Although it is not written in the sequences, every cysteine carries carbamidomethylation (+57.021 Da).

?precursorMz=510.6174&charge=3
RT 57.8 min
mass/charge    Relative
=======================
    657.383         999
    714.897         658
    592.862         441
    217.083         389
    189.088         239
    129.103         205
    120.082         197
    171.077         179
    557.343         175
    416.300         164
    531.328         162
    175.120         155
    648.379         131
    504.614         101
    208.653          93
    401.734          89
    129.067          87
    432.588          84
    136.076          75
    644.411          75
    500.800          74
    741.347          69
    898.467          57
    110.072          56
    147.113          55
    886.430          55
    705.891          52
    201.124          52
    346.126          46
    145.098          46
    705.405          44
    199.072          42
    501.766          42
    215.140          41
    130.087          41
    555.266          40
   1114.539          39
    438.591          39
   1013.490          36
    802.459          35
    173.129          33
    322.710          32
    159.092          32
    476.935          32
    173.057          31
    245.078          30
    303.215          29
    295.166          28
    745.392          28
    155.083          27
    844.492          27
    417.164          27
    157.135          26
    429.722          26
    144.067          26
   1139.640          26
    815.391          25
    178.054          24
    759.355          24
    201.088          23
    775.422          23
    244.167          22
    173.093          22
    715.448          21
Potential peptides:
  TDEALREALDLKR	high, 99%
Formula: C64H112N20O23 | Theoretical neutral mass: 1528.8209 Da | Matched intensity: 70% | Cleavages seen: 12 of 12 | Precursor neutral mass: 1528.830 Da | Residues the ladder does not order: none
Ions assigned:
  175.120 y1
  303.215 y2
  416.300 y3
  208.653 y3²⁺
  531.328 y4
  644.411 y5
  322.710 y5²⁺
  715.448 y6
  844.492 y7
  500.800 y8²⁺
  557.343 y9²⁺
  592.862 y10²⁺
  657.383 y11²⁺
  438.591 y11³⁺
  714.897 y12²⁺
  476.935 y12³⁺
  217.083 b2
  346.126 b3
  417.164 b4
  815.391 b7
  886.430 b8
  1114.539 b10
  648.379 y11-H2O²⁺
  705.891 y12-H2O²⁺
  199.072 b2-H2O
  189.088 a2
  504.614 precursor-H2O³⁺
  173.093 internal EA-CO
  201.088 internal EA
  245.078 internal DE

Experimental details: Digest: trypsin. MS2 spectra: HCD, acquired on Q Exactive.